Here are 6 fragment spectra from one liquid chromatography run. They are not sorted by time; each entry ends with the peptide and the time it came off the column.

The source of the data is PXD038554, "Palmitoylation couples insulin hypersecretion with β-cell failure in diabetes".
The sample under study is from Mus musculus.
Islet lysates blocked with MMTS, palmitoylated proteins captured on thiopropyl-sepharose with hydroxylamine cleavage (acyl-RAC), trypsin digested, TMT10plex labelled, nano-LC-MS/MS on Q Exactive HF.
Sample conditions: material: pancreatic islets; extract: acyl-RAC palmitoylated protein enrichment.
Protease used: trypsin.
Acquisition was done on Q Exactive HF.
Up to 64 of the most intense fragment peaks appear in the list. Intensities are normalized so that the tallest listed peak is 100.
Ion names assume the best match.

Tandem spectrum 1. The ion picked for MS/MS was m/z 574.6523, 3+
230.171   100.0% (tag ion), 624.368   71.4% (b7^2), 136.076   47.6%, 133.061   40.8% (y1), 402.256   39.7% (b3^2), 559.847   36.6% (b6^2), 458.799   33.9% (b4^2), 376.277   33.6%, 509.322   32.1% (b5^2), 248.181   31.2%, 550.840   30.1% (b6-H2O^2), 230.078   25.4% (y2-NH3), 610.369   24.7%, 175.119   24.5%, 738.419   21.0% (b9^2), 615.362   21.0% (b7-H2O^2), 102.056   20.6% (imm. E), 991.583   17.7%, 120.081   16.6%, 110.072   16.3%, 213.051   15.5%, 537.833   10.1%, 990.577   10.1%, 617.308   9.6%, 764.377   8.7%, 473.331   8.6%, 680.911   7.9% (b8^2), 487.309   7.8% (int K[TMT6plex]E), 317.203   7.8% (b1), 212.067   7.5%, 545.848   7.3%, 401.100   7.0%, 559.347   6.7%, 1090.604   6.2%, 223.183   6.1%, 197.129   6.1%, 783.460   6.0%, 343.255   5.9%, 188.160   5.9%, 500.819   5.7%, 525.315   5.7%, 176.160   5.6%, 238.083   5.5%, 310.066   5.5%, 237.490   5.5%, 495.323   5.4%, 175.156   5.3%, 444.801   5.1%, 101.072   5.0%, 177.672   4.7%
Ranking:
  [TMT6plex]-SK[TMT6plex]ELTTEIDNN	near certain, 99%
Recorded at 95.2 min

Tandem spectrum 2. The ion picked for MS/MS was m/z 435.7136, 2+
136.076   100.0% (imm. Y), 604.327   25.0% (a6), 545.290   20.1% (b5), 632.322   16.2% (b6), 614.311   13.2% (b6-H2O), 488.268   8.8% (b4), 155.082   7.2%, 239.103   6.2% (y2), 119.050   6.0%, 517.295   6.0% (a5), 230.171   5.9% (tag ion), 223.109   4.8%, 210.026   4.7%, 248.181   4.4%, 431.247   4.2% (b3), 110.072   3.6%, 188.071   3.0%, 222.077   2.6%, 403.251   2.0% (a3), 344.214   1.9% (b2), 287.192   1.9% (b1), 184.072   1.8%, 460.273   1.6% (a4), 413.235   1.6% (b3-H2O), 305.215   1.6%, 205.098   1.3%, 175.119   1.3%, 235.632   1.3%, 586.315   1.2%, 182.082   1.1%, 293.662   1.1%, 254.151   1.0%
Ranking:
  [TMT6plex]-GGSGGSYG	near certain, 99%
Recorded at 27.7 min

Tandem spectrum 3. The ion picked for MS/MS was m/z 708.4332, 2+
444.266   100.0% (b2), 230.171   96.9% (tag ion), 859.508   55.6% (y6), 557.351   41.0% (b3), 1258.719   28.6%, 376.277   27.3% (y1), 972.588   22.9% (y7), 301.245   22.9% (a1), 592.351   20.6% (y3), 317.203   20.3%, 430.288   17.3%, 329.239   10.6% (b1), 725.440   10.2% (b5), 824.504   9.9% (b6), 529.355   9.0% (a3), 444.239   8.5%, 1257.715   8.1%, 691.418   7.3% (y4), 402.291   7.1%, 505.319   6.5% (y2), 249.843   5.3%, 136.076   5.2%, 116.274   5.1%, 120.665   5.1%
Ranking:
  [TMT6plex]-VDLPAVSEK[TMT6plex]	near certain, 99%
Recorded at 131.1 min

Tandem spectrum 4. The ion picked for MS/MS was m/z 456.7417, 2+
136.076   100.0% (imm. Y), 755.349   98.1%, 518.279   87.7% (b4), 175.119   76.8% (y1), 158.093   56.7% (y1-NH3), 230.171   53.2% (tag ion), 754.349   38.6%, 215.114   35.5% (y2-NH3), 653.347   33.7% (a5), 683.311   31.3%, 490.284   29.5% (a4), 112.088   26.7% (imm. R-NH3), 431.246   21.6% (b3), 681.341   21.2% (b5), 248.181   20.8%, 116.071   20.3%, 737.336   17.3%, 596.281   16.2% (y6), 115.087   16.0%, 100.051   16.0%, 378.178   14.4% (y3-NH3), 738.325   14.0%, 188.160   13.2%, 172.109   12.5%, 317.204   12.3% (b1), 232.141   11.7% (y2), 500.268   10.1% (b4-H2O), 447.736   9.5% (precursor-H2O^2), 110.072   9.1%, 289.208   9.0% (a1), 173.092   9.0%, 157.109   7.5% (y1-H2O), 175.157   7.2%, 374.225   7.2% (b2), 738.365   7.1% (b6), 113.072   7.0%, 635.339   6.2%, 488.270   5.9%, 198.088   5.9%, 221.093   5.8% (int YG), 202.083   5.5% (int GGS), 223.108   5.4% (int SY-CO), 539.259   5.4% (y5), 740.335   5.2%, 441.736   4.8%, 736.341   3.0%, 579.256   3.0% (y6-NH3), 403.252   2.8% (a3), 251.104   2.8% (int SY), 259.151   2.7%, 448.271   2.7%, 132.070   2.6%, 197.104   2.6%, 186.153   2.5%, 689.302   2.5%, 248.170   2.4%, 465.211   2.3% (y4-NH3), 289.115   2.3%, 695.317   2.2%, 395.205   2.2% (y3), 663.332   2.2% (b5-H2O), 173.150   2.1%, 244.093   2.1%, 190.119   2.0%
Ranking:
  [TMT6plex]-SGGSYGR	near certain, 99%
Recorded at 15.2 min

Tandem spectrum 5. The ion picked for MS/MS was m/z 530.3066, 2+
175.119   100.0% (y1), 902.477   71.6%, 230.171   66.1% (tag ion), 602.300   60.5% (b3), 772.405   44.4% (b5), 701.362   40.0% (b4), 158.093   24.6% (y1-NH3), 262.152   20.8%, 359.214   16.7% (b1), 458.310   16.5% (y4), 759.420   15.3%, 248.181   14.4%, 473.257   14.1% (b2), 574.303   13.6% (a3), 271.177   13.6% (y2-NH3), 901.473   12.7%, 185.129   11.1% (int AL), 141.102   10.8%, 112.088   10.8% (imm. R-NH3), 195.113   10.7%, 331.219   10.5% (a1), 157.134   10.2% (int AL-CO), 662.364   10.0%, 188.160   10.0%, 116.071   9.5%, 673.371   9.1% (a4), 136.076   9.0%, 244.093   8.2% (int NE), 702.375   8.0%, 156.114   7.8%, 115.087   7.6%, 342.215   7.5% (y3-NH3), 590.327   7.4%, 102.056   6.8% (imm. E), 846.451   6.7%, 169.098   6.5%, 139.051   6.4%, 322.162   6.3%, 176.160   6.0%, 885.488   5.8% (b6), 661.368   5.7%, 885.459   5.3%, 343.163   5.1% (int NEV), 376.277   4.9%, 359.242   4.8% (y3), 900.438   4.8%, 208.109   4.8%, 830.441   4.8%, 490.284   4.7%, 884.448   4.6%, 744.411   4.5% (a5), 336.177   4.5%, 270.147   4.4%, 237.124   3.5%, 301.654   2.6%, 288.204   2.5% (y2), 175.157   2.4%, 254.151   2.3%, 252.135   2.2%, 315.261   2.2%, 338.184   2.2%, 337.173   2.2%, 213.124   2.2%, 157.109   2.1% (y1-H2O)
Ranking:
  [TMT6plex]-ENEVALR	near certain, 99%
Recorded at 57.9 min

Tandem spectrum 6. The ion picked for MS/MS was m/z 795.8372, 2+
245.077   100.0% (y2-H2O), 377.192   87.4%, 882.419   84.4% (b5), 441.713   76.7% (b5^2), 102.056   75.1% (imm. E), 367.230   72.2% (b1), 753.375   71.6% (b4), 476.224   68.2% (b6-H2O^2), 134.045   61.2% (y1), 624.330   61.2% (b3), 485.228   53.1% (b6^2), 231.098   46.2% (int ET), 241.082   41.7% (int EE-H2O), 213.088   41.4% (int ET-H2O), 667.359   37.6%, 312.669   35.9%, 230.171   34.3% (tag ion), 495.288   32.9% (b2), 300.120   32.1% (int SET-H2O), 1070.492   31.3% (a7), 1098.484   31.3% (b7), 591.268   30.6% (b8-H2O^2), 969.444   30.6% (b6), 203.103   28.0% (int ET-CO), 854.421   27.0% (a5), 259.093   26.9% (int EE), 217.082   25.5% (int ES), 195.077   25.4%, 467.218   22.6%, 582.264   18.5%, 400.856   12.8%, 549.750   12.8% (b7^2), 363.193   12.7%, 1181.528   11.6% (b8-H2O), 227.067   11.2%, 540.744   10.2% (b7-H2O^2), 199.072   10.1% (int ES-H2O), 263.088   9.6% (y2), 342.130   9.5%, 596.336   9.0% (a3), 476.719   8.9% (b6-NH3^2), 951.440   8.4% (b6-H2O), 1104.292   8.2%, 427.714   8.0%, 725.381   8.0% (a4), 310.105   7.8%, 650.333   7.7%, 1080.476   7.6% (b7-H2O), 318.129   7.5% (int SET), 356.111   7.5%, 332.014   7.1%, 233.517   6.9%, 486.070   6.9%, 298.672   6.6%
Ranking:
  [TMT6plex]-HQEEESETEED	near certain, 99%
Recorded at 16.3 min